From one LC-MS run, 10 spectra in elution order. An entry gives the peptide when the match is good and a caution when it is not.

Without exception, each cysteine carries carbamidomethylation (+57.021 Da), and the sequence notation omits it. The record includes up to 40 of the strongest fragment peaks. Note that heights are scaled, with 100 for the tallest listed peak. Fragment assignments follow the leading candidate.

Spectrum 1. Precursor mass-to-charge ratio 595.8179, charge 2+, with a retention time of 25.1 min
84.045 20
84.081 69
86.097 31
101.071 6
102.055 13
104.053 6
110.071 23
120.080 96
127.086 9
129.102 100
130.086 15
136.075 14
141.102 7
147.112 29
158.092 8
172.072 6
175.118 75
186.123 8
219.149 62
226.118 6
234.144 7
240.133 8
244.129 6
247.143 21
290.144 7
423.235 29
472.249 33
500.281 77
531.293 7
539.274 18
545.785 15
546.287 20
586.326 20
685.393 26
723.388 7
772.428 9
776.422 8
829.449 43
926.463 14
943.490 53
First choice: no confident match

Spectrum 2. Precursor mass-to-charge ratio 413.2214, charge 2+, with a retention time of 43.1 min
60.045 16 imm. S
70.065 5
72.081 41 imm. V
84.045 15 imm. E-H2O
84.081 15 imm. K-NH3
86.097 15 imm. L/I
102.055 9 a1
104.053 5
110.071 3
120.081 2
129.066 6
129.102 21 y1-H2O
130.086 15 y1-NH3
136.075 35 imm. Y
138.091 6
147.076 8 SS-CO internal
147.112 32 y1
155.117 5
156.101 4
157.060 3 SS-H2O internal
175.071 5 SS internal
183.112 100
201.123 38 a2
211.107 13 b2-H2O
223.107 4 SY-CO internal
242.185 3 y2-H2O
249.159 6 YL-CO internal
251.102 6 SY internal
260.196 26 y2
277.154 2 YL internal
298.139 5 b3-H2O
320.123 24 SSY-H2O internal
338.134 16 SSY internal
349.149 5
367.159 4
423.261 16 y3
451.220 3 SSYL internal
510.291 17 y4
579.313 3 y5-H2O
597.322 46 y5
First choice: EVSSYLK, 0.95
Calculated mass: 824.4280 Da
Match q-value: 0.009

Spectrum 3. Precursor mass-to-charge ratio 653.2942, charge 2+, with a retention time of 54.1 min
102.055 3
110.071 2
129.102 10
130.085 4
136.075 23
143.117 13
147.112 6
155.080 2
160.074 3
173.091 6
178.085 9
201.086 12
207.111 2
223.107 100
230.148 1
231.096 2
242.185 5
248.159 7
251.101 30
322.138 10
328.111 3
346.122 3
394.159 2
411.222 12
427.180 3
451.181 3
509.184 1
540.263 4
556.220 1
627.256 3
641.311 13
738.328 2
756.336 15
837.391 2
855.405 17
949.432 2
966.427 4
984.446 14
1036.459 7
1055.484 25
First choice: none found

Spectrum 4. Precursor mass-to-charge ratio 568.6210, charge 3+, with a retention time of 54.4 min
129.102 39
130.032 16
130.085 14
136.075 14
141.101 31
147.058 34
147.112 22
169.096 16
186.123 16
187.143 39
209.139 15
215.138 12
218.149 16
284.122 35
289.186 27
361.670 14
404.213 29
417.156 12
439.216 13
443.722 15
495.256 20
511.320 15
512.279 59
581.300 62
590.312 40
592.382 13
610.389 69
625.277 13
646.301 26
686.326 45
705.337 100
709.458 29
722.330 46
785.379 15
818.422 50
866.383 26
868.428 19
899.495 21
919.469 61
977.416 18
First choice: no reliable match

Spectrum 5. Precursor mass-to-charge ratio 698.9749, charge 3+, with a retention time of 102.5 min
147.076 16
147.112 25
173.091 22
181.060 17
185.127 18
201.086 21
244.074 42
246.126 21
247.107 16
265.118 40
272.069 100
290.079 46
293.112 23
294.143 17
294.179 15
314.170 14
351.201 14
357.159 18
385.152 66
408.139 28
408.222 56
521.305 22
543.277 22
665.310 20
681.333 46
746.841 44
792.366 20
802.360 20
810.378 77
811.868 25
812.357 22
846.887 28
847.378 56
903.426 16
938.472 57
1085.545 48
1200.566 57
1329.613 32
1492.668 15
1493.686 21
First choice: unknown

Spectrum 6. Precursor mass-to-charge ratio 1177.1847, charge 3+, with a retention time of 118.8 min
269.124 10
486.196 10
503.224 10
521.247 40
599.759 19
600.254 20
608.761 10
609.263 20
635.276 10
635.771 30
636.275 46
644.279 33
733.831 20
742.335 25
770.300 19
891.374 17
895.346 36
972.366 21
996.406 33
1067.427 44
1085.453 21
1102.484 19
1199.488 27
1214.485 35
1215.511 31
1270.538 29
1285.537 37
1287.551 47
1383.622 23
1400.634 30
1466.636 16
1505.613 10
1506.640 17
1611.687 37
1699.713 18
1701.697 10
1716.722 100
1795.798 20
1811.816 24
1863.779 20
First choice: unidentified

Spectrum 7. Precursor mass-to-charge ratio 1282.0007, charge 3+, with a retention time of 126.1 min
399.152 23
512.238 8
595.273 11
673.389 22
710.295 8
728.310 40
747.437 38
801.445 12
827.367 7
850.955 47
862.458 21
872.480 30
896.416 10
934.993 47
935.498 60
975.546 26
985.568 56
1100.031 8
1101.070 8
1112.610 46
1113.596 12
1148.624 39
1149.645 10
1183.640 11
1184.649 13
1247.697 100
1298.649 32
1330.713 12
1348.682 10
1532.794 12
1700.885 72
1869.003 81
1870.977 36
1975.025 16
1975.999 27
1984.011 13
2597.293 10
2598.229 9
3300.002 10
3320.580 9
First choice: no reliable match
Part of the spectrum fits: KGSITSVQAIYVPADDLTDPAPATTFAHLDATTVLSR, 3+, precursor 1281.67. Ions: b7 at 673.389, y7 at 747.437, b8 at 801.445, y8 at 862.458, b9 at 872.480, y9 at 975.546, b10 at 985.568, y10 at 1112.610, b11 at 1148.624, y11 at 1183.640, b12 at 1247.697, y12 at 1330.713, y19 at 1984.011

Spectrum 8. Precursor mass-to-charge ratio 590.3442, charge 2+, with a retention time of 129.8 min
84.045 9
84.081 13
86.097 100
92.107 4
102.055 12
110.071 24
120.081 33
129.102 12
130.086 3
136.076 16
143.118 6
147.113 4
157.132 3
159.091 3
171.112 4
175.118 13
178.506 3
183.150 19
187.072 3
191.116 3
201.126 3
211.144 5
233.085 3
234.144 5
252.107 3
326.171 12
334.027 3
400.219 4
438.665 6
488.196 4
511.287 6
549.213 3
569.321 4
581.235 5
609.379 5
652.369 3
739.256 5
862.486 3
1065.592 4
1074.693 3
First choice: none found

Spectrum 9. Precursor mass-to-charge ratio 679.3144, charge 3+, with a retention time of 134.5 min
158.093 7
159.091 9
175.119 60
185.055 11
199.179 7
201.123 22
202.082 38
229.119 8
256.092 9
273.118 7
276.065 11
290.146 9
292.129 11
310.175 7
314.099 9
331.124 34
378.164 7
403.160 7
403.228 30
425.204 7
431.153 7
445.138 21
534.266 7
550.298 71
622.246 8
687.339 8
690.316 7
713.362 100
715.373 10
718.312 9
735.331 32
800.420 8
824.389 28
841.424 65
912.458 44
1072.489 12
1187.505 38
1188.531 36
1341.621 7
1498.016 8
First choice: unassigned

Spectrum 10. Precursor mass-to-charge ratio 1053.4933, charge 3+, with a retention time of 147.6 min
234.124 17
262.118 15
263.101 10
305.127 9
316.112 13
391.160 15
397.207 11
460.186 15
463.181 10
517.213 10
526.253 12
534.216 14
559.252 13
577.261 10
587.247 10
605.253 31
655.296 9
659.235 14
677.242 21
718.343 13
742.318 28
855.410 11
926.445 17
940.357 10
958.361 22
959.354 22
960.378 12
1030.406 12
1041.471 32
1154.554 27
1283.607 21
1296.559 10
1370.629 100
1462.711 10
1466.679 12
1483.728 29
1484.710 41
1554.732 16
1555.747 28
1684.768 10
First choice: unknown

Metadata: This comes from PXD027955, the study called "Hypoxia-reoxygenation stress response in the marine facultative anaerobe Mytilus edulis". The sample analysed here came from Mytilus edulis. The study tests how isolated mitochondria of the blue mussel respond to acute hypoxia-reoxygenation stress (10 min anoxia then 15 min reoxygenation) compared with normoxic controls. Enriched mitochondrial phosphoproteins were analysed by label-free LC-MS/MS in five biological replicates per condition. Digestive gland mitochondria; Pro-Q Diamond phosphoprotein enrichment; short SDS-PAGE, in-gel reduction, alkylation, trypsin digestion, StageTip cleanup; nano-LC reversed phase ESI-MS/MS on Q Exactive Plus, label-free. Sample details: material: digestive gland mitochondria; extract: phosphoprotein enrichment; treatment: hypoxia-reoxygenation (10 min anoxia, 15 min reoxygenation). Digestion protease: trypsin.